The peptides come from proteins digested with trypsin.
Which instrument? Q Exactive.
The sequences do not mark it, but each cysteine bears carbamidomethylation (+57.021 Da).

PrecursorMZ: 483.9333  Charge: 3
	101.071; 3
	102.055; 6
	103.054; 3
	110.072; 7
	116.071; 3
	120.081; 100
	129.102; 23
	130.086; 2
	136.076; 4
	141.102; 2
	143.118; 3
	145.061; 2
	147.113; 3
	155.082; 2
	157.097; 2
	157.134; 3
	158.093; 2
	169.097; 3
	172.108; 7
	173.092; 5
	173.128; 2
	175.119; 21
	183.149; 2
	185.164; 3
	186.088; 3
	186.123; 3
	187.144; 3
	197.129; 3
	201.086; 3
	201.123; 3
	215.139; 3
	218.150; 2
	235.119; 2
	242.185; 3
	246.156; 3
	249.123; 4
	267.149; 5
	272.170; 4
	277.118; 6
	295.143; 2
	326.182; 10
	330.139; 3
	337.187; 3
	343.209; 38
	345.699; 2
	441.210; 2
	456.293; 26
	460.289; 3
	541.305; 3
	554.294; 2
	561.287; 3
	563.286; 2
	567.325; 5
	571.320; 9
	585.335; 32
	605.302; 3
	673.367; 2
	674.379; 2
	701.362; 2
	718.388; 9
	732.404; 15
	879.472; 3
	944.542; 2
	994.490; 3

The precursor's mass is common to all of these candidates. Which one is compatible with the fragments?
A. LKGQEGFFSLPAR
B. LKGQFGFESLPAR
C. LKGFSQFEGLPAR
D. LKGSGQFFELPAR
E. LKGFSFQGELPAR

D

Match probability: 0.98
Ion assignments:
- 101.071: Q immonium
- 102.055: E immonium
- 120.081: F immonium
- 141.102: b3-H2O++
- 145.061: int GS
- 158.093: y1-NH3+
- 169.097: int PA
- 172.108: y3++
- 175.119: y1+
- 186.088: int GQ
- 186.123: int KG
- 242.185: b2+
- 246.156: y2+
- 249.123: int FE-CO
- 267.149: int FF-CO
- 277.118: int FE
- 295.143: int FF
- 326.182: y3-NH3+
- 330.139: int GSGQ
- 343.209: y3+
- 456.293: y4+
- 554.294: b10++
- 567.325: y5-H2O+
- 571.320: b6+
- 585.335: y5+
- 701.362: b7-NH3+
- 718.388: b7+
- 732.404: y6+
- 879.472: y7+
- 994.490: b9+